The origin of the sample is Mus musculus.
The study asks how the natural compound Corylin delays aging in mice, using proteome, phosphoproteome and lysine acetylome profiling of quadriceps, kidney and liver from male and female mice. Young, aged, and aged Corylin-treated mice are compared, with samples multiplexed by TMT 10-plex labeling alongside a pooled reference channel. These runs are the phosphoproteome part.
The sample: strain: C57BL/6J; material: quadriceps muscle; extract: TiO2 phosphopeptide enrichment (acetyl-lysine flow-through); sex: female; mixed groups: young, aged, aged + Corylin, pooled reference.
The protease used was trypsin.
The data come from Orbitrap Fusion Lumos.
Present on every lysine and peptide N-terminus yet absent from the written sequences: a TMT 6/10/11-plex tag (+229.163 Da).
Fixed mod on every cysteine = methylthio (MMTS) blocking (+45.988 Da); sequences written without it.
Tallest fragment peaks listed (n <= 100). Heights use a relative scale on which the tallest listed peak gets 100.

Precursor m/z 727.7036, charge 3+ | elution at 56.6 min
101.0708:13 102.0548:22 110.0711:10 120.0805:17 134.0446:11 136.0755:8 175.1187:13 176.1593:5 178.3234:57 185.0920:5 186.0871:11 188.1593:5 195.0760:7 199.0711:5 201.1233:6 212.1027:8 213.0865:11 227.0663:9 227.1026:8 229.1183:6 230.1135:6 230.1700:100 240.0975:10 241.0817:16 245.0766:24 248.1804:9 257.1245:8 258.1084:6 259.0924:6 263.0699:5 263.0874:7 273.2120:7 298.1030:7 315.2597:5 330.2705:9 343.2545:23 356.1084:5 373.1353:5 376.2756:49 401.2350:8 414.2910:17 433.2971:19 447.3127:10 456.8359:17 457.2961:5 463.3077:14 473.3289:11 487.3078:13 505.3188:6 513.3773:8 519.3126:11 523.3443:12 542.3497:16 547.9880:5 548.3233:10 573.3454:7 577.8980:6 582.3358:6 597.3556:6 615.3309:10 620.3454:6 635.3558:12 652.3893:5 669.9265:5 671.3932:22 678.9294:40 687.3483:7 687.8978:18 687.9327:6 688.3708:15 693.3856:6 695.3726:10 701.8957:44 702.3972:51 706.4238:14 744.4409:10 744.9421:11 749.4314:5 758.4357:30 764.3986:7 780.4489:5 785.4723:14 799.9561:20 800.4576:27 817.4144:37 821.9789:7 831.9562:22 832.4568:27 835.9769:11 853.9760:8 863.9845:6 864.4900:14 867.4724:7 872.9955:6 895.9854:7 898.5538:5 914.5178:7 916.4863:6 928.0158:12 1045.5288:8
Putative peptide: LTEDEVEKLM(+15.99)AGQED, 99%
Mods: oxidation on M10
Monoisotopic mass: 2180.0924 Da
Precursor mass error: -1.6 ppm
Cleavages seen: 13 of 14
Source protein: Myosin light chain 3 (Myl3, P09542)
Location: 173-187
Neutral mass: 2180.089 Da
Assignments: 101.0708: Q immonium; 102.0548: E immonium; 134.0446: y1; 230.1700: whole tag; 245.0766: y2-H2O; 257.1245: internal AGQ; 263.0874: y2; 315.2597: a1; 343.2545: b1; 373.1353: y3-H2O; 573.3454: b3; 688.3708: b4; 693.3856: b8-NH3^2; 701.8957: b8^2; 702.3972: b8^2 M+1; 749.4314: b9-H2O^2; 758.4357: b9^2; 817.4144: b5; 831.9562: b10^2; 832.4568: b10^2 M+1; 867.4724: b11^2; 895.9854: b12^2; 916.4863: b6; 1045.5288: b7